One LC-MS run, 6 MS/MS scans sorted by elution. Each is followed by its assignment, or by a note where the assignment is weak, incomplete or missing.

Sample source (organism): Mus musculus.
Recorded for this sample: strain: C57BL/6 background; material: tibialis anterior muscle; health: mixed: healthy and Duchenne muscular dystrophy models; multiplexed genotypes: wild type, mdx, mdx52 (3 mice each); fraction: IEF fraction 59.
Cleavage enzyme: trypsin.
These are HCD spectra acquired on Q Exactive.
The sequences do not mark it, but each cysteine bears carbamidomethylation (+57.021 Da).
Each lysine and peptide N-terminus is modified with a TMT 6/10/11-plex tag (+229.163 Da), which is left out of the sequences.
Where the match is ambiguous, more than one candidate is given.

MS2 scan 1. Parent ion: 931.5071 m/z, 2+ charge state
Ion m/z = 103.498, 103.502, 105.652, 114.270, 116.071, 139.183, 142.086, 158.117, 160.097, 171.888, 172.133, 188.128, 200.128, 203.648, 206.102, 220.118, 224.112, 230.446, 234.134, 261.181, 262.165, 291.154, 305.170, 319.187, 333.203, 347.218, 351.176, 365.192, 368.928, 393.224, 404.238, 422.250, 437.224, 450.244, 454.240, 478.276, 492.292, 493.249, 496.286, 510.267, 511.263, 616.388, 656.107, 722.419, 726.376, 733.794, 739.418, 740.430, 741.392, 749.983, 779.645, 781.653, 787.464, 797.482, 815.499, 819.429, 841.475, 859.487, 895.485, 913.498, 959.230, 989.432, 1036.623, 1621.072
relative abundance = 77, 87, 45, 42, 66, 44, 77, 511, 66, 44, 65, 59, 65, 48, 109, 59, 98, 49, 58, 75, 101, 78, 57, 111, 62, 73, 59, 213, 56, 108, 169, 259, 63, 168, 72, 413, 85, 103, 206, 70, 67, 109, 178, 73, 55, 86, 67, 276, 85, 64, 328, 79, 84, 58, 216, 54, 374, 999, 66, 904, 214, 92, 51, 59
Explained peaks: no ion series assigned
Ranking: none found

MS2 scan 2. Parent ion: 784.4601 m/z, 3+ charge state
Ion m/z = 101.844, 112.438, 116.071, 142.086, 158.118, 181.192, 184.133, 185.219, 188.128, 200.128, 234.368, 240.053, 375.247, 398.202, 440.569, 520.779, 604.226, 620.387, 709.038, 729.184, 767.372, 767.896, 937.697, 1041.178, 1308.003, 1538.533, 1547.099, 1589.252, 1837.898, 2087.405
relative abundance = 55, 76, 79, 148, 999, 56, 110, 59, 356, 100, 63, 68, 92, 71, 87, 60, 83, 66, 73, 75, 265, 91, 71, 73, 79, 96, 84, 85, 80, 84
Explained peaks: no ion series assigned
Ranking: no peptide assigned

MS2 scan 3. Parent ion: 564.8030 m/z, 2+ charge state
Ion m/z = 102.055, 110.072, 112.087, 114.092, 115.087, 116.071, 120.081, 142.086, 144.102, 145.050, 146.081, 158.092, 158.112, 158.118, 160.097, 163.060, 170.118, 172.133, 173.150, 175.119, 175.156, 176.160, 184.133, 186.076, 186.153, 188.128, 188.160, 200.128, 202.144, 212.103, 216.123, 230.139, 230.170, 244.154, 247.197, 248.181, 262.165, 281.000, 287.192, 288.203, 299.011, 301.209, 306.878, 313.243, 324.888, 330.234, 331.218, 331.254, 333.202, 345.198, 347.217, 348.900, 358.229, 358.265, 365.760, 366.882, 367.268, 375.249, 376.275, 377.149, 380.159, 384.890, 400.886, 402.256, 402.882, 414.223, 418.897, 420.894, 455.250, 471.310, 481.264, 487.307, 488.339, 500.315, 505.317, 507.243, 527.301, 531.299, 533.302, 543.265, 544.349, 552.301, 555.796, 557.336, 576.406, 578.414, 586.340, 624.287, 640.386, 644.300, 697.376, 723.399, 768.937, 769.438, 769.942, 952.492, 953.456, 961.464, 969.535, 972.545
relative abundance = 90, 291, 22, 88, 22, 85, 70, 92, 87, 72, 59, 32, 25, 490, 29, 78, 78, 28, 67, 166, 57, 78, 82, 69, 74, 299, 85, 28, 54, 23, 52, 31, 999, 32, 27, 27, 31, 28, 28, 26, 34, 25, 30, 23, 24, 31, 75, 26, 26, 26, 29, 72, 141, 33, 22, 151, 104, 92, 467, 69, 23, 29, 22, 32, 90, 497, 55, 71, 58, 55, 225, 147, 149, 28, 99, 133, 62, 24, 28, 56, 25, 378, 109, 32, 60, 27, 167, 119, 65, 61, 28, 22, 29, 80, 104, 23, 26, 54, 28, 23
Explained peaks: no ion series assigned
Ranking: unassigned

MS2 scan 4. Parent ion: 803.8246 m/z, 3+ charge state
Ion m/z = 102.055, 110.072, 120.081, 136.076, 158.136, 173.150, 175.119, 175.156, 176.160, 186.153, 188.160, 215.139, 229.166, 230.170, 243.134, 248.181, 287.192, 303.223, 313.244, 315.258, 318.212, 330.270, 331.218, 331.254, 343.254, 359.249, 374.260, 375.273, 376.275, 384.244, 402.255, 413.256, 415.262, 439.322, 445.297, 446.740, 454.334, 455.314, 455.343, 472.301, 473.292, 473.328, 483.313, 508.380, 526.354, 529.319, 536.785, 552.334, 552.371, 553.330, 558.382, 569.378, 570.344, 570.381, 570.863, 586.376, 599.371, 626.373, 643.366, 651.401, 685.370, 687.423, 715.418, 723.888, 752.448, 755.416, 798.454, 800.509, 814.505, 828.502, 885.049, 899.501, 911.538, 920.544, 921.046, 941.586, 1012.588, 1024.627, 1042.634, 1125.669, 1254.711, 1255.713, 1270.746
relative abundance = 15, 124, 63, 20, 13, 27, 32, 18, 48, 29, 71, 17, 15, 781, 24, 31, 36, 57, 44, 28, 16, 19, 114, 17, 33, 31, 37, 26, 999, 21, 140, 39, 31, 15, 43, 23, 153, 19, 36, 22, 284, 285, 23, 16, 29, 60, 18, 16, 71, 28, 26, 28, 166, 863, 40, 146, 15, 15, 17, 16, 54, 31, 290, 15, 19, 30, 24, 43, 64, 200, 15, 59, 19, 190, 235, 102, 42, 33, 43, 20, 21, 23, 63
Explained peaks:
- y1 +K, 376.275
- y2 +P, 473.328
- y3 +P, 570.381
- b1 +T, 331.218
- b2 +A, 402.255
- b3 +A, 473.292
- b4 +I, 586.376
- b5 +E, 715.418
- b6 +I, 828.502
- b7 +I, 941.586
- b8 +T, 1042.634
- b10 +LD, 1270.746
- b11²⁺ +K, 814.505
- b13²⁺ +PD, 920.544
- y1-NH3, 359.249
- y2-H2O, 455.314
- y3-H2O, 552.371
- b2-H2O, 384.244
- b8-H2O, 1024.627
- b13-H2O²⁺, 911.538
- a1, 303.223
- a2, 374.260
- a3, 445.297
- a4, 558.382
- a5, 687.423
- a6, 800.509
- internal IT, 215.139
- internal IE, 243.134
- internal DKP, 570.344
- internal DKPD, 685.370
- E immonium, 102.055
- tag ion, 230.170
- b13²⁺ iso1, 921.046
Ranking:
- TAAIEIITLDKPDPPK (0.99)

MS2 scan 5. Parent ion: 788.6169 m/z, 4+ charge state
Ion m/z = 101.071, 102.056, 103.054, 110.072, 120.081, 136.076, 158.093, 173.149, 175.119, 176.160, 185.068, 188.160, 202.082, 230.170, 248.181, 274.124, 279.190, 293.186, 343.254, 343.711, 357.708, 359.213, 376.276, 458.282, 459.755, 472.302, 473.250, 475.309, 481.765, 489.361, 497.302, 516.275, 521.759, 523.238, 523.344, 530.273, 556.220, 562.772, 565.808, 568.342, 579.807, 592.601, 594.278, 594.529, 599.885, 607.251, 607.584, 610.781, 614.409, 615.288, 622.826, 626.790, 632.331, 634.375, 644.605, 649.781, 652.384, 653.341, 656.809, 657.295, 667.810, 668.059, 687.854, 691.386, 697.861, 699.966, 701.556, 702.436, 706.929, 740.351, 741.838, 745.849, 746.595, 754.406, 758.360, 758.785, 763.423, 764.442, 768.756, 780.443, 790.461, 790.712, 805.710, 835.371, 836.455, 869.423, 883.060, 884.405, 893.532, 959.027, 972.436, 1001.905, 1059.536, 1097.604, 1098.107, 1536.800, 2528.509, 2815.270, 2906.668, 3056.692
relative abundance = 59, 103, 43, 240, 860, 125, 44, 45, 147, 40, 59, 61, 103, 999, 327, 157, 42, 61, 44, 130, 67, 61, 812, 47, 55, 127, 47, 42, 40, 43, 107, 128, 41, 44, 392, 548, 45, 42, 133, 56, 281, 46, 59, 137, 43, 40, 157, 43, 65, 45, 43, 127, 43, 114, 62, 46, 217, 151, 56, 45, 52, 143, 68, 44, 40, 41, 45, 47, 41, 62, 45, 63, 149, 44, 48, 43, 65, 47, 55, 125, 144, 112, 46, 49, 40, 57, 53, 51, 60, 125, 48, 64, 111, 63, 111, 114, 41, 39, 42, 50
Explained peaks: no ion series assigned
Ranking: not identified

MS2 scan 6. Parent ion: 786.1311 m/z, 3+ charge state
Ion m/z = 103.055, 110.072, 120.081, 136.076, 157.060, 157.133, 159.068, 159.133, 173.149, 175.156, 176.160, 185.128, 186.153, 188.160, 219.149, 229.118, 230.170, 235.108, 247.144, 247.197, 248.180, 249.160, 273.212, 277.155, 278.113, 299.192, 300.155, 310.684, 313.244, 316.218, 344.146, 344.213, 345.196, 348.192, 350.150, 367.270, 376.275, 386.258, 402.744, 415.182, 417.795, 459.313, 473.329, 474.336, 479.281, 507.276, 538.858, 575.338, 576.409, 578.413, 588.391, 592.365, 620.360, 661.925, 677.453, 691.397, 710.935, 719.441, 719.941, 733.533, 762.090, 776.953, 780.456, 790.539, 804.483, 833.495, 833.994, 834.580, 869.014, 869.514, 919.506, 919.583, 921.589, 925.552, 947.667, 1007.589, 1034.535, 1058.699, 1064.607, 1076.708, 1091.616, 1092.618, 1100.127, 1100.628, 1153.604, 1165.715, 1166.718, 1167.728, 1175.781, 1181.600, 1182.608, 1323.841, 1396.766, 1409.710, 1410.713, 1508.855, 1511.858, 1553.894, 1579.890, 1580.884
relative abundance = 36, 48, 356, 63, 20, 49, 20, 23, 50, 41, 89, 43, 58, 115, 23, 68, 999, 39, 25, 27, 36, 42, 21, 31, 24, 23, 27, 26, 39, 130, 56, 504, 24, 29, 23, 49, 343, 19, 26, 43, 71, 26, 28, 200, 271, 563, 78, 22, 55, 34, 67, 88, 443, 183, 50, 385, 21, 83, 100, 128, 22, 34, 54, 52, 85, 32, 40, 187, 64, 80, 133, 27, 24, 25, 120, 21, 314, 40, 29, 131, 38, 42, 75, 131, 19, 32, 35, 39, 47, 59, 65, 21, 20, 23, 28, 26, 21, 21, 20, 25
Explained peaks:
- y1 +K, 376.275
- y2 +K, 733.533
- y2²⁺, 367.270
- y3 +T, 834.580
- y3²⁺, 417.795
- y4 +L, 947.667
- y4²⁺, 474.336
- y5 +E, 1076.708
- y5²⁺, 538.858
- y6 +V, 1175.781
- y6²⁺, 588.391
- y7²⁺ +F, 661.925
- y8²⁺ +D, 719.441
- y9²⁺ +D, 776.953
- y10²⁺ +L, 833.495
- y11²⁺ +A, 869.014
- y12²⁺ +I, 925.552
- b1 +N, 344.213
- b2 +Y, 507.276
- b3 +I, 620.360
- b4 +A, 691.397
- b5 +L, 804.483
- b6 +D, 919.506
- b7 +D, 1034.535
- b8 +F, 1181.600
- b10 +VE, 1409.710
- y5-H2O, 1058.699
- a1, 316.218
- a2, 479.281
- a3, 592.365
- a8, 1153.604
- precursor-NH3³⁺, 780.456
- internal IA-CO, 157.133
- internal IA, 185.128
- internal FV-CO, 219.149
- internal LD, 229.118
- internal FV, 247.144
- internal YI-CO, 249.160
- internal YI, 277.155
- internal ALD, 300.155
- internal LDD, 344.146
- internal YIA, 348.192
- internal ALDD, 415.182
- internal TK, 459.313
- F immonium, 120.081
- Y immonium, 136.076
- tag ion, 230.170
- y8²⁺ iso1, 719.941
- y10²⁺ iso1, 833.994
- y11²⁺ iso1, 869.514
- b8 iso1, 1182.608
- b10 iso1, 1410.713
Ranking:
- NYIALDDFVELTKK (0.99)